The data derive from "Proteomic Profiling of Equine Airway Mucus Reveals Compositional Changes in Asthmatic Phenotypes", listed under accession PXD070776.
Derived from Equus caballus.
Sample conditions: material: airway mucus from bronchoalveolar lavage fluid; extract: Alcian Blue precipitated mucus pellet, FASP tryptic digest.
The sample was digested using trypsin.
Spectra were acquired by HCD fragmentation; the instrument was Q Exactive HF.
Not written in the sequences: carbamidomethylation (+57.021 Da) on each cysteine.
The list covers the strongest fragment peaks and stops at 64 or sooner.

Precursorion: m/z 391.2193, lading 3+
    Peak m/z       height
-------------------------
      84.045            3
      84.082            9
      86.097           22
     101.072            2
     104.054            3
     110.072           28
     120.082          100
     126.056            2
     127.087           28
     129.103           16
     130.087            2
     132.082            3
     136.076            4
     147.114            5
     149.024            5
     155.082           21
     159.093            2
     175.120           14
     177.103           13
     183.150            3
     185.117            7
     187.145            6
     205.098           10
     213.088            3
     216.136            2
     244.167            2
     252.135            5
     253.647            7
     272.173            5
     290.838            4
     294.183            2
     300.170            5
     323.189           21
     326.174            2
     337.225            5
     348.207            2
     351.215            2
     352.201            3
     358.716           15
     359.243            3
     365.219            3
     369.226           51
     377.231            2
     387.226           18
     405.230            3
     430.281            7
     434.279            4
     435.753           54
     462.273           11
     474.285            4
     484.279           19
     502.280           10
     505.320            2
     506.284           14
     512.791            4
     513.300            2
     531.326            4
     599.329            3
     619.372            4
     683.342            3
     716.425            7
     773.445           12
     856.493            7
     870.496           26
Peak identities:
- 175.12: y1 +R
- 272.17: y2 +P
- 369.23: y3 +P
- 185.12: y3^2+
- 506.28: y4 +H
- 253.65: y4^2+
- 619.37: y5 +L
- 716.43: y6 +P
- 358.72: y6^2+
- 773.45: y7 +G
- 387.23: y7^2+
- 870.50: y8 +P
- 435.75: y8^2+
- 290.84: y8^3+
- 484.28: y9^2+ +P
- 323.19: y9^3+
- 512.79: y10^2+ +G
- 205.10: b2 +FG
- 351.22: y3-H2O
- 352.20: y3-NH3
- 177.10: a2
- 127.09: internal-GP-CO
- 155.08: internal-GP
- 252.14: internal-GPP
- 348.21: internal-PLH
- 365.22: internal-PGPL
- 462.27: internal-PPGPL
- 502.28: internal-PGPLH
- 599.33: internal-PPGPLH
- 86.10: imm L/I
- 110.07: imm H
- 120.08: imm F
Proposed peptide: FGPPGPLHPPR [99%]
Modifications: none; Precursor error: +5.3 ppm; Share of listed intensity explained: 81%; Backbone bonds with an ion: 10 of 10; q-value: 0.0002; Organism: Equus caballus; Measured neutral mass: 1170.636 Da